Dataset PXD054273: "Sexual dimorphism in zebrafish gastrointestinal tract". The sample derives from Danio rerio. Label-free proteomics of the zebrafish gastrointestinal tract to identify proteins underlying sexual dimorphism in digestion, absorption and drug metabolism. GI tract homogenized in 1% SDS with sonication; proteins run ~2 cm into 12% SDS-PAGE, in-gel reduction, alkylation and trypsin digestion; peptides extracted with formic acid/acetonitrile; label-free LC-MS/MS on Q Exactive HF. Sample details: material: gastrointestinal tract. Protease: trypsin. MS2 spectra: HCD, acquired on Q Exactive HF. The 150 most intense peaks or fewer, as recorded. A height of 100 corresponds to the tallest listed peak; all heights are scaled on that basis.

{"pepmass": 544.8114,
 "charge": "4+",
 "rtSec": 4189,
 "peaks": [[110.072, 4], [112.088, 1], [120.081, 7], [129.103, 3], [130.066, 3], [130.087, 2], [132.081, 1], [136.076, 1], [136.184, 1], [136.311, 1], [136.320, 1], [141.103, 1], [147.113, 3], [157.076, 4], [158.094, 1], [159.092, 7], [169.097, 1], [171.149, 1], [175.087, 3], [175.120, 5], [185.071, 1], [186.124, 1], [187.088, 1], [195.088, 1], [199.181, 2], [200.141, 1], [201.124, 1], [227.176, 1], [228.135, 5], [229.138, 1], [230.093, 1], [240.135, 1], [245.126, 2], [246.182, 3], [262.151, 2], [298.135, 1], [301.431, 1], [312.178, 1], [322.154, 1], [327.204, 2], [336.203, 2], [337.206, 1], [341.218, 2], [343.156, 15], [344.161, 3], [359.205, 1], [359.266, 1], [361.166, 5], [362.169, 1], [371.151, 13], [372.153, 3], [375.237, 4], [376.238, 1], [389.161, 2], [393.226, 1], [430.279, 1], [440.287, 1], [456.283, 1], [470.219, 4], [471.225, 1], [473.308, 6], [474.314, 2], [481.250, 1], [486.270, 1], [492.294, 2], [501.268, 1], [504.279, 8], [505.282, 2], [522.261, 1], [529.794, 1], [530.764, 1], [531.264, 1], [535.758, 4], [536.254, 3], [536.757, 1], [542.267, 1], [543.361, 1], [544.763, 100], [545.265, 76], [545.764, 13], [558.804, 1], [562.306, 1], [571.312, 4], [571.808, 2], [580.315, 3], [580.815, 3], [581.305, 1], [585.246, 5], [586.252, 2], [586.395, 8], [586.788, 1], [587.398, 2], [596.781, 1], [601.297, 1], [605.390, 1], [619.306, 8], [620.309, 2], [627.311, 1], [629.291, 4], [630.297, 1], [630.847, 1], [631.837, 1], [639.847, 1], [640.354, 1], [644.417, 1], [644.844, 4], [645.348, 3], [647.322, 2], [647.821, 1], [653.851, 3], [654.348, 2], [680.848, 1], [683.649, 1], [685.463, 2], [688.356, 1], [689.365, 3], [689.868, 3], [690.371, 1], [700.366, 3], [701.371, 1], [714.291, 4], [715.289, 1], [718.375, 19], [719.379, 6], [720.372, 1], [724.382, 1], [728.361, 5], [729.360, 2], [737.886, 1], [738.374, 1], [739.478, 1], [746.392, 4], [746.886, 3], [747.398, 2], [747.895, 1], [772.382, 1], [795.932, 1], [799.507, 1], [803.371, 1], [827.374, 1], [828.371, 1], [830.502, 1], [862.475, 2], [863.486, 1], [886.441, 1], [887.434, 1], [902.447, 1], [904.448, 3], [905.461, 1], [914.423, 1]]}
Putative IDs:
- VVHGVISQHTTFANVLNIVK (99%)
Modified residues: none; Theoretical neutral mass: 2175.2164 Da; Precursor error: +0.0 ppm; Intensity explained: 17%; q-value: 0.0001; Protein's organism: Danio rerio; Residues whose order the peaks leave open: V1-H3, I6-T10
Interpreted peaks:
m/z 147.113: y1 +K
m/z 246.182: y2 +V
m/z 359.266: y3 +I
m/z 473.308: y4 +N
m/z 586.395: y5 +L
m/z 685.463: y6 +V
m/z 799.507: y7 +N
m/z 336.203: b3 +VVH
m/z 393.226: b4 +G
m/z 492.294: b5 +V
m/z 529.794: b10^2
m/z 580.315: b11^2 +T
m/z 653.851: b12^2 +F
m/z 689.365: b13^2 +A
m/z 746.392: b14^2 +N
m/z 795.932: b15^2 +V
m/z 129.103: y1-H2O
m/z 130.087: y1-NH3
m/z 456.283: y4-NH3
m/z 571.312: b11-H2O^2
m/z 644.844: b12-H2O^2
m/z 737.886: b14-NH3^2
m/z 171.149: a2
m/z 327.204: NVL internal
m/z 341.218: LNI internal
m/z 440.287: VLNI internal
m/z 110.072: immonium H
m/z 120.081: immonium F
m/z 337.206: b3+i
m/z 474.314: y4+i
m/z 580.815: b11^2+i
m/z 587.398: y5+i
m/z 645.348: b12-H2O^2+i
m/z 654.348: b12^2+i
m/z 689.868: b13^2+i
m/z 690.371: b13^2+2i